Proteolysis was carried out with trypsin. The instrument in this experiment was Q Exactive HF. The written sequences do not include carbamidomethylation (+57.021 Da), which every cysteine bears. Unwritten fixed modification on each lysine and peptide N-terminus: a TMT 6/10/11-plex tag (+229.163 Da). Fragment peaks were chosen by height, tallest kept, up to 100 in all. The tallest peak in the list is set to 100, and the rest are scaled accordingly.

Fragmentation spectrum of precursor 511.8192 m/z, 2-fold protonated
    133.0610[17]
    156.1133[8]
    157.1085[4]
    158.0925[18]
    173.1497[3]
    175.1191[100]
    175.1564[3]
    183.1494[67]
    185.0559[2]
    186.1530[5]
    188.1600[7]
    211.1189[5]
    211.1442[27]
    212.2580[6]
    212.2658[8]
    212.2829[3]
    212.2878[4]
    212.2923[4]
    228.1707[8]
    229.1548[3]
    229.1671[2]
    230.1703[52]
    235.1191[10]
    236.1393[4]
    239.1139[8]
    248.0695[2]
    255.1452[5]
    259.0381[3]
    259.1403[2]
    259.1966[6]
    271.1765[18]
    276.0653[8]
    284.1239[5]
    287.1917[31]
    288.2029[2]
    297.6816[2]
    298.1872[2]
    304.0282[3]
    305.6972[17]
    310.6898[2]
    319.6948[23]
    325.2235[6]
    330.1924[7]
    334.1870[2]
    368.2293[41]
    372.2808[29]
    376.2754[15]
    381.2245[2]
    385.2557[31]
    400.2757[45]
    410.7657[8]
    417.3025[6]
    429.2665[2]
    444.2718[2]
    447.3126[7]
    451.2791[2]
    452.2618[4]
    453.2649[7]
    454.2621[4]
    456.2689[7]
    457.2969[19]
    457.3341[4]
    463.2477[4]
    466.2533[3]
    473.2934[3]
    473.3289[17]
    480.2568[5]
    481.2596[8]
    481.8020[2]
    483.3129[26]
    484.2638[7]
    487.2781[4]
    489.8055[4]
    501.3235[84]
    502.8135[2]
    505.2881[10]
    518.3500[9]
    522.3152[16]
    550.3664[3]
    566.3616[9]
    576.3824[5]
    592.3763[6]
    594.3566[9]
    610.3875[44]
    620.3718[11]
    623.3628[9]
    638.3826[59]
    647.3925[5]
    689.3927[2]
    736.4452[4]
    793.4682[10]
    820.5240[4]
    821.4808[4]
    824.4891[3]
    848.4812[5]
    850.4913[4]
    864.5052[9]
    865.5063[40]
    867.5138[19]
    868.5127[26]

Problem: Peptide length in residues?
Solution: The peptide is 7 residues long.

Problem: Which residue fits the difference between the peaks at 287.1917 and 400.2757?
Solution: The residue matching the gap of 113.0840 is leucine or isoleucine (L/I), residue mass 113.0841.

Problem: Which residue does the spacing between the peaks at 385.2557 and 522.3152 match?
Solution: A gap of 137.0595 fits histidine (H), residue mass 137.0589.

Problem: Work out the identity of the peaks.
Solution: 175.1191 y1 +R | 288.2029 y2 +I | 385.2557 y3 +P | 522.3152 y4 +H | 623.3628 y5 +T | 736.4452 y6 +L | 287.1917 b1 +G | 400.2757 b2 +L | 501.3235 b3 +T | 638.3826 b4 +H | 319.6948 b4^2+ | 157.1085 y1-H2O | 158.0925 y1-NH3 | 271.1765 y2-NH3 | 368.2293 y3-NH3 | 505.2881 y4-NH3 | 483.3129 b3-H2O | 620.3718 b4-H2O | 310.6898 b4-H2O^2+ | 259.1966 a1 | 372.2808 a2 | 473.3289 a3 | 610.3875 a4 | 502.8135 precursor-H2O^2+ | 183.1494 int PI-CO | 211.1189 int TH-CO | 211.1442 int PI | 235.1191 int HP | 239.1139 int TH | 230.1703 cleaved tag

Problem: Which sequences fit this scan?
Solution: GLTHPIR
Posterior probability: 0.99

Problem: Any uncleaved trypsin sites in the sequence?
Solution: There are none.

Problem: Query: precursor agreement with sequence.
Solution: Computed m/z 511.8191, giving +0.3 ppm error.